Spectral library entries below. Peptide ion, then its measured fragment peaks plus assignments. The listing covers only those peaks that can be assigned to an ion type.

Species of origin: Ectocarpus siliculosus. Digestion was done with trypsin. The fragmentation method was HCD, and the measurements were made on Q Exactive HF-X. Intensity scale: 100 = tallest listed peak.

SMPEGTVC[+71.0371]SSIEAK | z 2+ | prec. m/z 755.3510
104.053:9% [imm. M]  129.102:31% [y1-H2O]  130.087:16% [y1-NH3]  147.113:27% [y1]  191.085:29% [a2]
218.150:21% [y2]  219.080:16% [b2]  284.125:9% [internal PEG]  329.183:5% [y3-H2O]  347.193:7% [y3]
385.173:8% [internal PEGT]  634.339:9% [y6]  637.309:20% [y12-H2O 2+]  646.314:100% [y12 2+]  808.389:24% [y7]
876.352:7% [b8]  907.457:13% [y8]  1065.526:30% [y10]  1194.570:10% [y11]  1291.618:17% [y12]
Confidence: 90%

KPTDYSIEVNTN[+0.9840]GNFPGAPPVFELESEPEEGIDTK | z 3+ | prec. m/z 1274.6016
294.181:6% [internal PPV]  363.187:9% [y3]  441.248:6% [internal PPVF]  533.295:8% [y5]  570.294:8% [internal PPVFE]
605.290:4% [b5]  641.279:4% [internal PEEGID]  805.410:9% [b7]  832.388:3% [b15-H2O 2+]  832.882:5% [b15-NH3 2+]
841.389:10% [b15 2+]  888.430:41% [y8]  909.923:4% [y16 2+]  934.445:9% [b8]  945.443:4% [b18-NH3 2+]
949.454:7% [y17-H2O 2+]  958.463:100% [y17 2+]  1017.480:5% [y9]  1033.519:19% [b9]  1071.015:23% [y20 2+]
1104.505:18% [y10]  1144.545:5% [y21 2+]  1147.570:8% [b10]  1230.589:4% [b11-H2O]  1233.554:13% [y11]
1248.606:8% [b11]  1346.639:10% [y12]  1363.646:10% [b12]  1475.672:9% [y13]  1534.688:8% [b14]
1622.744:12% [y14]  1663.776:5% [b15-H2O]  1664.778:6% [b31-H2O 2+]  1681.771:26% [b15]  1818.873:11% [y16]
1888.906:6% [b18-H2O]  1889.867:11% [b18-NH3]  1897.891:5% [y17-H2O]  1906.894:45% [b18]  1915.928:49% [y17]
2141.029:13% [y20]
Confidence: 98%

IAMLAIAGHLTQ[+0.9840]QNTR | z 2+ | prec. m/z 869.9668
157.134:8% [a2]  175.119:7% [y1]  185.129:31% [b2]  203.086:3% [internal AM]  217.137:4% [internal ML-CO]
242.150:5% [internal IAG]  245.131:7% [internal ML]  256.166:6% [internal AIA]  298.213:8% [internal LAI]  316.169:59% [b3]
369.249:17% [internal LAIA]  387.206:43% [internal AMLA]  390.209:6% [y3]  401.258:11% [a4]  429.253:17% [b4]
472.296:15% [a5]  499.754:5% [y8 2+]  500.292:46% [b5]  518.267:12% [y4]  528.272:4% [y9 2+]
563.785:9% [y10 2+]  613.374:11% [b6]  620.328:14% [y11 2+]  647.312:8% [y5]  655.843:15% [y12 2+]
712.387:14% [y13 2+]  748.359:25% [y6]  777.907:18% [y14 2+]  813.424:10% [y15 2+]  861.447:39% [y7]
991.584:6% [b10]  998.502:30% [y8]  1055.525:85% [y9]  1126.562:100% [y10]  1239.646:50% [y11]
1310.684:41% [y12]  1423.756:8% [y13]
Confidence: 98%

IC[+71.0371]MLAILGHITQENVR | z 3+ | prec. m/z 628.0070
157.134:13% [internal LA-CO]  175.119:19% [y1]  185.129:18% [internal LA]  195.088:12% [internal GH]  217.137:21% [internal ML-CO]
245.132:25% [internal ML]  260.143:69% [a2]  278.099:13% [internal C[+71.0371]M-CO]  288.138:63% [b2]  298.213:17% [internal LAI]
306.094:26% [internal C[+71.0371]M]  308.172:16% [internal LGH]  316.169:55% [internal MLA]  388.227:12% [y3]  419.178:45% [b3]
421.254:10% [internal ILGH]  429.254:15% [internal MLAI]  490.213:23% [internal C[+71.0371]MLA]  498.764:29% [y8 2+]  527.276:26% [y9 2+]
583.818:38% [y10 2+]  603.298:11% [b5]  640.360:28% [y11 2+]  645.334:16% [y5]  675.879:48% [y12 2+]
732.421:42% [y13 2+]  746.379:94% [y6]  797.940:56% [y14 2+]  859.464:63% [y7]  884.963:36% [y15 2+]
996.519:33% [y8]  1053.547:100% [y9]  1166.628:63% [y10]  1279.718:14% [y11]  1350.753:13% [y12]
Confidence: 90%